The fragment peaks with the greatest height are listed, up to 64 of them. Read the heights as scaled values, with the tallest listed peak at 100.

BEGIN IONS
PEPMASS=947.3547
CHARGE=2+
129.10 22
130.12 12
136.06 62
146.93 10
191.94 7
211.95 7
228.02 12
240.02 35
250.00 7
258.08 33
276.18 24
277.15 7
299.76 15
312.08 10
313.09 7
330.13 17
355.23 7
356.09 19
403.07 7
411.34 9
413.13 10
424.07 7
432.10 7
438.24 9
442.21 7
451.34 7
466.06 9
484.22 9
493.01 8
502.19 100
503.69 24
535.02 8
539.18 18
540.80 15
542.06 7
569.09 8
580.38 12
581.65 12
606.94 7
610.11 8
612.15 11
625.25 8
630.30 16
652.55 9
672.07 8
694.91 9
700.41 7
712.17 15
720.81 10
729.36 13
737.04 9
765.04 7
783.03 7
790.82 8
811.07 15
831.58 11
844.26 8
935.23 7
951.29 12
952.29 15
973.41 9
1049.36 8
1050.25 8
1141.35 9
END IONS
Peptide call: EQDS[Phospho]DVS[Phospho]EDVKPEEK (secure, 99%)
Modifications: phosphorylation on S4 and phosphorylation on S7
Calculated monoisotopic mass: 1892.6966 Da
Precursor error: -0.9 ppm
Intensity explained: 39%
Protein: SWI/SNF complex subunit SMARCC1 (Smarcc1, P97496)
Observed mass: 1892.695 Da
Marked peaks: 146.93 [y(1)] | 276.18 [y(2)] | 502.19 [y(4)] | 630.30 [y(5)] | 729.36 [y(6)] | 844.26 [y(7)] | 973.41 [y(8)] | 258.08 [b(2)] | 1050.25 [b(8)] | 129.10 [y(1)-H2O] | 484.22 [y(4)-H2O] | 240.02 [b(2)-H2O] | 355.23 [b(3)-H2O] | 356.09 [b(3)-NH3] | 442.21 [b(4)-H3PO4] | 952.29 [b(8)-H3PO4]

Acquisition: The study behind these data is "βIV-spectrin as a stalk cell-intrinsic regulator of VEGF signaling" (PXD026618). Sampled organism(s): Mus musculus. The sample: material: endothelial cells; extract: phosphopeptide enrichment, TiO2. Instrument of acquisition: Orbitrap Fusion Lumos. Fragment masses are of low resolution, good to about 0.5 m/z.